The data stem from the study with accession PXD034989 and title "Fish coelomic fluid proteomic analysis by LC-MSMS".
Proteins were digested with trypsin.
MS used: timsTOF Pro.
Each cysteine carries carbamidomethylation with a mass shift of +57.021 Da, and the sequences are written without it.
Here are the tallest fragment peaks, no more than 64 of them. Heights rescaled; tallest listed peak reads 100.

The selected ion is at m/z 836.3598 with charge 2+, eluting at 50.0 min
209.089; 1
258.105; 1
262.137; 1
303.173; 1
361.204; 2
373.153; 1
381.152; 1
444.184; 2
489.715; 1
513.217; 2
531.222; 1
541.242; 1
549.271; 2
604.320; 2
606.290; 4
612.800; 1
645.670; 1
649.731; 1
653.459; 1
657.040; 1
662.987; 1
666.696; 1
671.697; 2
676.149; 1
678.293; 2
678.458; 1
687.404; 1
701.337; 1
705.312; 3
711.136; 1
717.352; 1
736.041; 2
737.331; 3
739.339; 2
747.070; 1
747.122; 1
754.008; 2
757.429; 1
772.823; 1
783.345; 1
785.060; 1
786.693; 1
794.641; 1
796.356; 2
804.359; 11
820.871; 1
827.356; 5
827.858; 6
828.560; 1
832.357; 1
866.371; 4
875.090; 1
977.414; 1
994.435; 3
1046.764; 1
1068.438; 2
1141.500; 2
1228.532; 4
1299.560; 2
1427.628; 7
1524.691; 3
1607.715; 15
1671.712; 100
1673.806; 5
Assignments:
262.137  y(2)
361.204  y(3)
373.153  b(3)
444.184  b(4)
513.217  b(5)-H2O
531.222  b(5)
549.271  y(5)
606.290  y(6)
678.293  b(6)
705.312  y(13)-H2O^2+
737.331  y(7)
804.359  parent-CH4SO^2+
827.356  parent-H2O^2+
827.858  parent-NH3^2+
866.371  y(8)
977.414  y(9)-NH3
994.435  y(9)
1141.500  y(10)
1228.532  y(11)
1299.560  y(12)
1427.628  y(13)
1524.691  y(14)
1671.712  parent
Possible identities:
  M(+15.99)PQASFQEMGGMVDK [99%]
Mass error: -3.1 ppm | Share of listed intensity explained: 71% | Bonds covered: 12 of 14 | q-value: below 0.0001 | Order taken from the database: G11-M12, D14-K15